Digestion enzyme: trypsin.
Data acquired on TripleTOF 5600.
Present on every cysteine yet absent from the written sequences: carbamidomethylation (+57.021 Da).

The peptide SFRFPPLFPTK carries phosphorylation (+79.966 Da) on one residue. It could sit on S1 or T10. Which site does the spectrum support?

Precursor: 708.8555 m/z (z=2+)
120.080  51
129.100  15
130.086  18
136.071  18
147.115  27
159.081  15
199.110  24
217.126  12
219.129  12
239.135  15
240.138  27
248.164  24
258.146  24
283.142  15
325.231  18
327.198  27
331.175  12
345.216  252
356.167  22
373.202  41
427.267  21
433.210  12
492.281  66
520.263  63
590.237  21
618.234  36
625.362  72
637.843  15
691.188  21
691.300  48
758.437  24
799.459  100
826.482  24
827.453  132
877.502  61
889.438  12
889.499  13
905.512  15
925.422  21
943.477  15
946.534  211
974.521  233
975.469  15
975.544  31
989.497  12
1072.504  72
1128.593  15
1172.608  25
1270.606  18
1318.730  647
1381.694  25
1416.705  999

The site of modification is S1; the peptide is S[Phospho]FRFPPLFPTK. The assignment to S1 agrees with y3 at 345.216, y7 at 799.459 and y8 at 946.534, while the assignment to T10 does not.

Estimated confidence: 99%
Explained peaks: 120.08 = imm(F) | 130.09 = y1-NH3 | 147.12 = y1 | 248.16 = y2 | 327.20 = y3-H2O | 345.22 = y3 | 373.20 = b3-H3PO4 | 492.28 = y4 | 520.26 = b4-H3PO4 | 618.23 = b4 | 625.36 = y10(2+) | 799.46 = y7 | 827.45 = b7-H3PO4 | 925.42 = b7 | 946.53 = y8 | 974.52 = b8-H3PO4 | 1072.50 = b8 | 1172.61 = b10-H3PO4 | 1270.61 = b10 | 1416.71 = parent